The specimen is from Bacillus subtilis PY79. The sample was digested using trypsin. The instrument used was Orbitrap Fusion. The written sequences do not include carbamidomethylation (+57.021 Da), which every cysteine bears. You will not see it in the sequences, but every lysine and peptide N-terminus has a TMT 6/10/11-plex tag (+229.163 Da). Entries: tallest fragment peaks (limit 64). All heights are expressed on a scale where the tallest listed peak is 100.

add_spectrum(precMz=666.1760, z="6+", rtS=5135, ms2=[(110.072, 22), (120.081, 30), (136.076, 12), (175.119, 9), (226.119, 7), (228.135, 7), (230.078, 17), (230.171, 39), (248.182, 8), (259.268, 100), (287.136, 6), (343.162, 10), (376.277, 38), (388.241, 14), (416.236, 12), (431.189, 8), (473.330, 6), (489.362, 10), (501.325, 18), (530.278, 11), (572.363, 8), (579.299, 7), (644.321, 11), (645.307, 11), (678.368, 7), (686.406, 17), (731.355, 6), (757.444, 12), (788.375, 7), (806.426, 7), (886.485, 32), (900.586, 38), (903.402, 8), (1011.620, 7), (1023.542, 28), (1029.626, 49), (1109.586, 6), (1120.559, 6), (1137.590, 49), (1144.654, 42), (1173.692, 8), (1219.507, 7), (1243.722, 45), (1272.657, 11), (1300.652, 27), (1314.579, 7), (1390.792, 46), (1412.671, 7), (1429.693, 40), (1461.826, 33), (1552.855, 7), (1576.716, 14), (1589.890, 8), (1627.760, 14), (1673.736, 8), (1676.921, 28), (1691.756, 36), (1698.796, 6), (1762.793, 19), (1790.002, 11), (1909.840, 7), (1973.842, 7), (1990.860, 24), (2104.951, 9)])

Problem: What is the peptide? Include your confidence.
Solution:
* SAIANAEHNYEM[+15.9949]DANNLVISQAFVDEGPTLKR (secure, 99%)

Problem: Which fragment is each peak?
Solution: 110.072 -> immonium H | 120.081 -> immonium F | 136.076 -> immonium Y | 175.119 -> y1 | 228.135 -> int(NL) | 230.171 -> intact tag | 287.136 -> int(SQA) | 388.241 -> b2 | 473.330 -> a3 | 501.325 -> b3 | 572.363 -> b4 | 686.406 -> b5 | 757.444 -> b6 | 886.485 -> b7 | 900.586 -> y6 | 1011.620 -> y7-H2O | 1023.542 -> b8 | 1029.626 -> y7 | 1109.586 -> a9 | 1120.559 -> b9-NH3 | 1137.590 -> b9 | 1144.654 -> y8 | 1243.722 -> y9 | 1272.657 -> a10 | 1300.652 -> b10 | 1390.792 -> y10 | 1412.671 -> b11-NH3 | 1429.693 -> b11 | 1461.826 -> y11 | 1576.716 -> b12 | 1589.890 -> y12 | 1627.760 -> b13-CH4SO | 1673.736 -> b13-H2O | 1676.921 -> y13 | 1691.756 -> b13 | 1698.796 -> b14-CH4SO | 1762.793 -> b14 | 1790.002 -> y14 | 1973.842 -> b16-NH3

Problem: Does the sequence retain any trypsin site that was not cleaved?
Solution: Yes; the enzyme missed 1, after K31.

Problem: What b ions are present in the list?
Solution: b2, b3, b4, b5, b6, b7, b8, b9, b10, b11, b12, b13 and b14.

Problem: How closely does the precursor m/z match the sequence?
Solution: Against the calculated m/z of 666.1765, the error is -0.7 ppm.